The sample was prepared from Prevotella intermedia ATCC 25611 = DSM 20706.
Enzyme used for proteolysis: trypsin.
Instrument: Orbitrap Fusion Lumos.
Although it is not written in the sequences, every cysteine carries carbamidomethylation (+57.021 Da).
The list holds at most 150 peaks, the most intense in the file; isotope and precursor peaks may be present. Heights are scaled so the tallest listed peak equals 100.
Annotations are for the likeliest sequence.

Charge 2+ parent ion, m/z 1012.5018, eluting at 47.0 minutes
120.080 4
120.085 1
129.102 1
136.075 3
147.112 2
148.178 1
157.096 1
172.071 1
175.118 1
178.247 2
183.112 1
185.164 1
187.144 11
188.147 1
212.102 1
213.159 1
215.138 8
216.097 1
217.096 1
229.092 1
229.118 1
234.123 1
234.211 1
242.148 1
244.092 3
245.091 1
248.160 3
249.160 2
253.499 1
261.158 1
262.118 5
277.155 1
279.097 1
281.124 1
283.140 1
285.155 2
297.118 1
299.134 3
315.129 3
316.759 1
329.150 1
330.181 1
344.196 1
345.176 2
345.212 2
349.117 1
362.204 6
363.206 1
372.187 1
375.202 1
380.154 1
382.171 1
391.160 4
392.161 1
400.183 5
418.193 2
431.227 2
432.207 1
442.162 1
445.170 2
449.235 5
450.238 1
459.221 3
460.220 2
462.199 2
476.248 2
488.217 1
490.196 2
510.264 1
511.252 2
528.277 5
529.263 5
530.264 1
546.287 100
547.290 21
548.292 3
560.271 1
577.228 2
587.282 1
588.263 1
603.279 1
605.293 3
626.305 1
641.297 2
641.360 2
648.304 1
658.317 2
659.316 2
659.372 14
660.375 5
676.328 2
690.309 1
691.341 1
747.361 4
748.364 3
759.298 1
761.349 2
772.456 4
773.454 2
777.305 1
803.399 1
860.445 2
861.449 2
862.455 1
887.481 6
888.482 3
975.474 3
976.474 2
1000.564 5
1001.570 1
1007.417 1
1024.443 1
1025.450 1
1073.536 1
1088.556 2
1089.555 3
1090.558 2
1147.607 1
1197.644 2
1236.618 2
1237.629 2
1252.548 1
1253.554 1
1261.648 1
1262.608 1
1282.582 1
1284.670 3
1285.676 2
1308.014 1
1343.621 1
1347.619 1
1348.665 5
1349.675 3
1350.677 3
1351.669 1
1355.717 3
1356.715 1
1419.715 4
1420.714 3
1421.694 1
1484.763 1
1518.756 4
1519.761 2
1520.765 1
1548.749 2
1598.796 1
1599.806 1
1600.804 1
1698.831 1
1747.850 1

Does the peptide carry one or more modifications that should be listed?
Yes, report oxidation on M9.

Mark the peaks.
y1 147.11; y2 248.16; y4 449.24; y5 546.29; y6 659.37; y7 772.46; y8 887.48; y9 1000.56; y10 1147.61; y11 1261.65; y12 1348.67; y13 1419.72; y14 1548.75; b2 215.14; b3 362.20; b4 476.25; b5 605.29; b6 676.33; b9 1024.44; b11 1252.55; y1-H2O 129.10; y3-NH3 345.18; y4-H2O 431.23; y4-NH3 432.21; y5-H2O 528.28; y5-NH3 529.26; y6-H2O 641.36; y11-CH4SO 1197.64; y12-CH4SO 1284.67; y13-CH4SO 1355.72; y14-CH4SO 1484.76; y15-CH4SO 1598.80; b3-H2O 344.20; b4-NH3 459.22; b5-H2O 587.28; b5-NH3 588.26; b6-H2O 658.32; b9-NH3 1007.42; b12-H2O 1347.62; a2 187.14; int NT 216.10; int LD 229.12; int FN-CO 234.12; int NE 244.09; int LF 261.16; int FN 262.12; int PSN-H2O 281.12; int NEA-H2O 297.12; int PSN 299.13; int NEA 315.13; int SNM[Oxidation] 349.12; int LFN 375.20; int FNE 391.16; int PSNT 400.18; int FNEA 462.20; int NM[Oxidation]LD 490.20; immonium F 120.08; a2 M+1 188.15; b3 M+1 363.21; int FNE M+1 392.16; y4 M+1 450.24; y5-NH3 M+1 530.26; y5 M+1 547.29; y5 M+2 548.29; y6 M+1 660.38; y7 M+1 773.45; y8 M+1 888.48; y9 M+1 1001.57; b9 M+1 1025.45; b11 M+1 1253.55; y12-CH4SO M+1 1285.68; y13-CH4SO M+1 1356.72; y13 M+1 1420.71; y15-CH4SO M+1 1599.81; y15-CH4SO M+2 1600.80

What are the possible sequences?
TLFNEASNM[Oxidation]LDIIPSNTK (confident)
Likely interfering peptide: LYGGNPANFLDIGGSSNPTK, charge 2, m/z 1011.50; its peaks: b2 277.16; y3 345.21; y8 747.36; y9 860.45; y10 975.47; y11 1088.56; y13 1349.68